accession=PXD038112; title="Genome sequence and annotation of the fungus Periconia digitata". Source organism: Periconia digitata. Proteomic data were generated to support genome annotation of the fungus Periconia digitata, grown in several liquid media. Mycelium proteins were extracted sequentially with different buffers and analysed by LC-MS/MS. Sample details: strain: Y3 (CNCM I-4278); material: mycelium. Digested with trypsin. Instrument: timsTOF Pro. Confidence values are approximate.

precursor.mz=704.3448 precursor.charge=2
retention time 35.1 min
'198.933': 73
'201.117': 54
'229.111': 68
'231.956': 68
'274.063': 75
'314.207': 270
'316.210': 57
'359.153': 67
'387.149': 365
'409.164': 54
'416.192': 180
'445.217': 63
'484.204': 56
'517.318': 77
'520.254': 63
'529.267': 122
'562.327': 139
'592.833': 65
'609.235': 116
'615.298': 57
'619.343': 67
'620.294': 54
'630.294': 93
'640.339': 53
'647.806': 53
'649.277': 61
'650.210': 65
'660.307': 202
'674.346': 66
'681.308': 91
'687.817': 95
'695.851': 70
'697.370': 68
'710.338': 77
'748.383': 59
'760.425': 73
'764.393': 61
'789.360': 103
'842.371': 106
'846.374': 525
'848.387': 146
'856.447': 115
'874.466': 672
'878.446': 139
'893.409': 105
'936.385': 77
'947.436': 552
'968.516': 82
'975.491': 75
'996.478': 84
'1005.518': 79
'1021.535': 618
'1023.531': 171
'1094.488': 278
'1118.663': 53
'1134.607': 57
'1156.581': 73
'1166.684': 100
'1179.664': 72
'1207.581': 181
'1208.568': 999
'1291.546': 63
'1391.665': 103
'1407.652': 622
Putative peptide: TVLFTGEMIYPH, 99%
Calculated mass: 1406.6904 Da | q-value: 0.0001 | From protein: Proline iminopeptidase (PDIGIT_LOCUS11913, A0A9W4XNU6) | Order not fixed by the main ion series: T1-V2, Y10-H12
Explained peaks: 314.207 b3, 416.192 y3, 529.267 y4, 562.327 b5, 619.343 b6, 660.307 y5, 695.851 precursor-NH3++, 748.383 b7, 789.360 y6, 846.374 y7, 947.436 y8, 1094.488 y9, 1207.581 y10